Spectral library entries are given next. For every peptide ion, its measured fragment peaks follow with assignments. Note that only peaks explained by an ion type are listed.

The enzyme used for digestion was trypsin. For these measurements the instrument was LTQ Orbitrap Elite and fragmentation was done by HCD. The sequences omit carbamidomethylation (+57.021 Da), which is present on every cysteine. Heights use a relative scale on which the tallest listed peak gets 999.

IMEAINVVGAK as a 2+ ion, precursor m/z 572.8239
102.055 56 Imm-E
104.052 141 Imm-M
129.102 108 y1-18
130.086 72 y1-17
147.113 128 y1
186.123 34 int NV-28
201.086 62 int EA
201.123 45 y2-17
214.119 88 int NV
217.137 999 a2
218.150 41 y2
228.134 84 int IN
233.096 84 int ME-28
245.131 229 b2
261.091 121 int ME
275.171 221 y3
299.172 74 int AIN
314.171 38 int EAI
327.202 72 int INV
332.128 122 int MEA
374.175 74 b3
374.239 310 y4
398.239 62 int AINV
428.212 87 int EAIN
473.308 148 y5
587.351 232 y6
700.434 203 y7
771.473 332 y8
882.510 76 y9-18
900.516 605 y9
1031.556 271 y10
Conf.: 99%